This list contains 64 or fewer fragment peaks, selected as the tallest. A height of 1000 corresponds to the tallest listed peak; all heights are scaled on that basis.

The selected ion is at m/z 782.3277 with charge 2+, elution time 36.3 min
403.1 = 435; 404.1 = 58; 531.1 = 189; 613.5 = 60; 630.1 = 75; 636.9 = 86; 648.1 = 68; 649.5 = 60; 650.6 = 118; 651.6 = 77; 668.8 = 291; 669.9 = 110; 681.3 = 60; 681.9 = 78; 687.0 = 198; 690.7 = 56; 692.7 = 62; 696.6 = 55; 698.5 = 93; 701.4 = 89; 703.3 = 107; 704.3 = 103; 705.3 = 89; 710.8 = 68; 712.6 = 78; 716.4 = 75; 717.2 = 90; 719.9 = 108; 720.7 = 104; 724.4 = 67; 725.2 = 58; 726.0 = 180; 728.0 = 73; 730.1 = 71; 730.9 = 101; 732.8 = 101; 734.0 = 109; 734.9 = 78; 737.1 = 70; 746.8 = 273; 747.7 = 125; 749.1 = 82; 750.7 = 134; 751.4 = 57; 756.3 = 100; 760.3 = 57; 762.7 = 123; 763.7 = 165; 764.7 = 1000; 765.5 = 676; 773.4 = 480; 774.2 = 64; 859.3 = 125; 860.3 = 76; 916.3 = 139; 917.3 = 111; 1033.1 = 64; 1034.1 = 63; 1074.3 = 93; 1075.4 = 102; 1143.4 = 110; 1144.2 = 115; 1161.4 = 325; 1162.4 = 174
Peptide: ASDESGTGPC(cam)AQPMR, 0.99
PTMs: carbamidomethylation on C10
Molecular formula: C60H98N20O25S2
Precursor mass error: -2.9 ppm
Measured neutral mass: 1562.641 Da
Residues the ladder does not order: D3-S5, G6-T7, P9-A11, Q12-R15
Ion assignments:
403.1 = 435 (y3 or b4); 404.1 = 58 (unknown); 531.1 = 189 (y4); 613.5 = 60 (unknown); 630.1 = 75 (b7-18); 636.9 = 86 (unknown); 648.1 = 68 (b7); 649.5 = 60 (unknown); 650.6 = 118 (unknown); 651.6 = 77 (unknown); 668.8 = 291 (unknown); 669.9 = 110 (unknown); 681.3 = 60 (unknown); 681.9 = 78 (unknown); 687.0 = 198 (unknown); 690.7 = 56 (unknown); 692.7 = 62 (unknown); 696.6 = 55 (unknown); 698.5 = 93 (unknown); 701.4 = 89 (unknown); 703.3 = 107 (y13^2+); 704.3 = 103 (unknown); 705.3 = 89 (unknown); 710.8 = 68 (unknown); 712.6 = 78 (unknown); 716.4 = 75 (unknown); 717.2 = 90 (unknown); 719.9 = 108 (unknown); 720.7 = 104 (unknown); 724.4 = 67 (unknown); 725.2 = 58 (unknown); 726.0 = 180 (unknown); 728.0 = 73 (unknown); 730.1 = 71 (unknown); 730.9 = 101 (unknown); 732.8 = 101 (unknown); 734.0 = 109 (unknown); 734.9 = 78 (unknown); 737.1 = 70 (unknown); 746.8 = 273 (y14^2+); 747.7 = 125 (unknown); 749.1 = 82 (unknown); 750.7 = 134 (unknown); 751.4 = 57 (unknown); 756.3 = 100 (unknown); 760.3 = 57 (unknown); 762.7 = 123 (unknown); 763.7 = 165 (unknown); 764.7 = 1000 (unknown); 765.5 = 676 (unknown); 773.4 = 480 (precursor-18^2+); 774.2 = 64 (unknown); 859.3 = 125 (y7); 860.3 = 76 (y7 M+1); 916.3 = 139 (y8); 917.3 = 111 (unknown); 1033.1 = 64 (unknown); 1034.1 = 63 (unknown); 1074.3 = 93 (y10); 1075.4 = 102 (unknown); 1143.4 = 110 (b12-18); 1144.2 = 115 (unknown); 1161.4 = 325 (y11 or b12); 1162.4 = 174 (unknown)

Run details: Sample origin: Pieris rapae rapae. Sample details: health: wild-caught adult male. Digest: trypsin. The fragmentation method was CID, and the measurements were made on Orbitrap Fusion Lumos. Expect fragment mass errors of up to 0.5 m/z.